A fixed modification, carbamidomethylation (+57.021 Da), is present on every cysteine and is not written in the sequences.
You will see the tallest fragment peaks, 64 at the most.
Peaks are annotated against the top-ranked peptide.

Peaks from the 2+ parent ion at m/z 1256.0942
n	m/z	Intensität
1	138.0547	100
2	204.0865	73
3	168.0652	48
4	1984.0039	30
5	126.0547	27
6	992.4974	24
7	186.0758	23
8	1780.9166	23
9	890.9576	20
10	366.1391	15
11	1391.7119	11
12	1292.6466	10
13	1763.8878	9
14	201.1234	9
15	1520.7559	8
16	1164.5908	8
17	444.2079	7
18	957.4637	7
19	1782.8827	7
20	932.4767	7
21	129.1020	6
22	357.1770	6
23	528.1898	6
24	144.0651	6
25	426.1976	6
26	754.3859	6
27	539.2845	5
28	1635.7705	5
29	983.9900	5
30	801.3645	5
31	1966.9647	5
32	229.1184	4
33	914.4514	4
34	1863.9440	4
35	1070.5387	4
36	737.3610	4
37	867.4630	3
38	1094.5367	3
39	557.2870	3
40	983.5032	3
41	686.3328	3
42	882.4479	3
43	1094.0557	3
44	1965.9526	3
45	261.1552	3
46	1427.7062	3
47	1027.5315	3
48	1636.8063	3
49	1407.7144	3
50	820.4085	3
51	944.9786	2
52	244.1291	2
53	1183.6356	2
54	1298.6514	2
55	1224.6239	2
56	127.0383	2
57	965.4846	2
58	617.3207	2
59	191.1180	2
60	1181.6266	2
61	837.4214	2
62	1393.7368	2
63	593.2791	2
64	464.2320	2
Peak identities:
m/z 261.1552: y2
m/z 617.3207: y5
m/z 754.3859: y6
m/z 867.4630: y7
m/z 1224.6239: y10
m/z 229.1184: b2
m/z 357.1770: b3
m/z 444.2079: b4
m/z 557.2870: b5
m/z 686.3328: b6
m/z 801.3645: b7
m/z 914.4514: b8
m/z 1027.5315: b9
m/z 1164.5908: b10
m/z 1292.6466: b11
m/z 1391.7119: b12
m/z 1520.7559: b13
m/z 129.1020: y1-H2O
m/z 244.1291: y2-NH3
m/z 737.3610: y6-NH3
m/z 1407.7144: y12-NH3
m/z 426.1976: b4-H2O
m/z 539.2845: b5-H2O
m/z 201.1234: a2
m/z 138.0547: oxonium HexNAc fragment
m/z 144.0651: oxonium HexNAc fragment
m/z 168.0652: oxonium HexNAc-2H2O
m/z 186.0758: oxonium HexNAc-H2O
m/z 204.0865: oxonium HexNAc
m/z 366.1391: oxonium HexHexNAc
m/z 528.1898: oxonium Hex2HexNAc
m/z 890.9576: Y0 2+
m/z 992.4974: Y1 2+
m/z 1780.9166: Y0
m/z 1984.0039: Y1
Hits:
* DLQSLEDILHQVEN[+730.2644]K 90%
Molecular formula: C104H171N23O48 | Intensity explained: 80% | Backbone bonds with an ion: 12 of 14 | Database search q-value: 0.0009 | Organism: Homo sapiens | Order taken from the database: D1-L2, N14-K15

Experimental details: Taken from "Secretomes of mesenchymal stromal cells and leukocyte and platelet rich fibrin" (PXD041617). Species: Homo sapiens. The proteins had been digested by trypsin. The measurements used LTQ Orbitrap Elite as the mass spectrometer and HCD for fragmentation.